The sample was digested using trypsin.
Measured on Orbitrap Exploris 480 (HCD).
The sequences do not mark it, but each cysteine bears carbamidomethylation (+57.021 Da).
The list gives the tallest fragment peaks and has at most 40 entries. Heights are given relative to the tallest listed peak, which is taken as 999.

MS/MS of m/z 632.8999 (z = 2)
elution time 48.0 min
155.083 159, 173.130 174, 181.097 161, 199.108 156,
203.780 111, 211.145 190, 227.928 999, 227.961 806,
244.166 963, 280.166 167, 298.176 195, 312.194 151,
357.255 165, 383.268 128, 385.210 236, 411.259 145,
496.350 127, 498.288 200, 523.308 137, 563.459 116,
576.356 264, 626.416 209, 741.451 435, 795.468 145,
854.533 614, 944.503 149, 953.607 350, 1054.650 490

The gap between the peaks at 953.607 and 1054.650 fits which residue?
With a residue mass of 101.048, threonine (T) matches the gap of 101.043.

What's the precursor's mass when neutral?
Evaluating 2 × (m/z − 1.00728) gives 1263.785 Da.

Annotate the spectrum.
int PT-18 181.097 | int PT 199.108 | b2 211.145 | y2 244.166 | int PTV-18 280.166 | int PTV 298.176 | b3 312.194 | y3 357.255 | a4 383.268 | int VIDG 385.210 | b4 411.259 | y11^2+ 576.356 | y6 626.416 | y7 741.451 | b8 795.468 | y8 854.533 | y9 953.607 | y10 1054.650

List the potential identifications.
LPTVIDGVLLPK
Chance of being right: 95%
Other contenders: none

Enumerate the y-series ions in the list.
y2, y3, y6, y7, y8, y9, y10 and y11.

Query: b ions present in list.
b2, b3, b4 and b8.

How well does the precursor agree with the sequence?
m/z calculated: 632.8974. Resulting error: +4.0 ppm.